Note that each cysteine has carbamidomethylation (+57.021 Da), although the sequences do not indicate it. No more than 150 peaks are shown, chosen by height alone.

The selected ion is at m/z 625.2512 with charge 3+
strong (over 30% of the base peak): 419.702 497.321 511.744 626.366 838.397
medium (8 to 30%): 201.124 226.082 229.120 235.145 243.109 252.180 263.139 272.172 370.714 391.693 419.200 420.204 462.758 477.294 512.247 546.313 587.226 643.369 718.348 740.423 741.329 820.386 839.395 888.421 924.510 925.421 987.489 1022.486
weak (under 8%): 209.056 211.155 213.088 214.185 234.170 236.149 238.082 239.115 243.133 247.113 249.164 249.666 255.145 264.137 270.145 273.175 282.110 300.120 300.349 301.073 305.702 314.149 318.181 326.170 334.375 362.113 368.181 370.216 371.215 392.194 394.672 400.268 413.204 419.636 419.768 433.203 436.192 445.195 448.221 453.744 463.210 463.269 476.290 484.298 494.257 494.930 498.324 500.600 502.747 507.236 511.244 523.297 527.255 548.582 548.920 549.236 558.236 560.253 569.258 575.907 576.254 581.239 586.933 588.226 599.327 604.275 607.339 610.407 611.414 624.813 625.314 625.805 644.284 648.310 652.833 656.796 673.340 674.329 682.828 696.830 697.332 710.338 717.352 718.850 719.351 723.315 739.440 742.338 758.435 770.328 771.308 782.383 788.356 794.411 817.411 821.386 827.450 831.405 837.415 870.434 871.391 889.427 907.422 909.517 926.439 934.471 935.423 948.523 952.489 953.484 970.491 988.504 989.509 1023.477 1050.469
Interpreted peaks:
mz,ion
272.17,y2
400.27,y3
497.32,y4
249.16,y4++
610.41,y5
305.70,y5++
739.44,y6
243.11,b2
314.15,b3
255.15,y2-NH3
648.31,y11-H3PO4++
226.08,b2-NH3
249.67,y4++ isotope
273.18,y2 isotope
498.32,y4 isotope
611.41,y5 isotope
Proposed peptides: {"NQAS[+79.9663]DS[+79.9663]ENEELPKPR": "90%"}
Chemical formula: C69H114N22O35P2
Theoretical neutral mass: 1872.7292 Da
Mass error: +1.4 ppm
Bond coverage: 7 of 14
Source protein: Protein IWS1 homolog (IWS1, Q96ST2)
Organism: Homo sapiens
Neutral mass: 1872.732 Da
Stretches of unproven order: N1-Q2, S4-E9, P14-R15

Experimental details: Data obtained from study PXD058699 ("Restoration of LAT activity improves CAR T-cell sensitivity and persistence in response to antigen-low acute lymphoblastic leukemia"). The sample was sourced from Homo sapiens. Experimental condition: strain: Jurkat (CD22BBz CAR clone) co-incubated with NALM6; material: cells; time: 15 min co-incubation; extract: phosphopeptides (TiO2 and Fe-NTA enrichment); fraction: high pH fraction 11. The peptides come from proteins digested with trypsin. Tandem mass spectra were obtained on Q Exactive HF-X by means of HCD fragmentation.